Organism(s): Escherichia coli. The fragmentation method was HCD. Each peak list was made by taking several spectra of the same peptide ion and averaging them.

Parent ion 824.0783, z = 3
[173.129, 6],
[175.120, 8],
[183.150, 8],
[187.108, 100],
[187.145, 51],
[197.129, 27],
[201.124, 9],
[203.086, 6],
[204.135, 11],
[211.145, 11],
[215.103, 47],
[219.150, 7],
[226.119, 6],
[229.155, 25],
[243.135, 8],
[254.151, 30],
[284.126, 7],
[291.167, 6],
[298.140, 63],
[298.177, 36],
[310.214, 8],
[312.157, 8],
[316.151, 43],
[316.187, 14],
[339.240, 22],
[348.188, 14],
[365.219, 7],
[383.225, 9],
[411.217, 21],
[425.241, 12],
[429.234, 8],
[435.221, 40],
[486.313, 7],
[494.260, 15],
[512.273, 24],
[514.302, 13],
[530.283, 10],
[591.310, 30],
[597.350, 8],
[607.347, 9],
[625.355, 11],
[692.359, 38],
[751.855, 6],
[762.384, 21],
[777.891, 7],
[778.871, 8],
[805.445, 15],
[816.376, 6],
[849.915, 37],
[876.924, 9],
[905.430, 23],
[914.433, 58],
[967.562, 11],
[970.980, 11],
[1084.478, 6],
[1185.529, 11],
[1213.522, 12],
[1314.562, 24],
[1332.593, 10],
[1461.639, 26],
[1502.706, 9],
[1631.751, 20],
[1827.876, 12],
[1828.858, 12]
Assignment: DVTLTLPVGLFTC[Glutathione]ITGVSGSGK (99%)
Mods: glutathionylation on C13
Elemental formula: C106H176N26O37S2
Calculated monoisotopic mass: 2469.2131 Da
Share of listed intensity explained: 69%
From protein: UvrABC system protein A (uvrA, P0A698)
Position in protein: 625-646
Organism: Escherichia coli
Labelled peaks:
y2	204.135
y3	291.167
y4	348.188
y5	435.221
y7	591.310
y8	692.359
y9	805.445
y10	1213.522
y11	1314.562
y12	1461.639
y14	1631.751
y14++	816.376
y16	1827.876
y16++	914.433
y17++	970.980
b2	215.103
b3	316.151
b4	429.234
b5	530.283
y16-H2O++	905.430
b3-H2O	298.140
b5-H2O	512.273
b6-H2O	625.355
a2	187.108
internal-VT-CO	173.129
internal-LP-CO	183.150
internal-PV	197.129
internal-VT	201.124
internal-LP	211.145
internal-PVG	254.151
internal-TLT-H2O	298.177
internal-LPV	310.214
internal-TLT	316.187
internal-PVGLF	514.302
y16 M+1	1828.858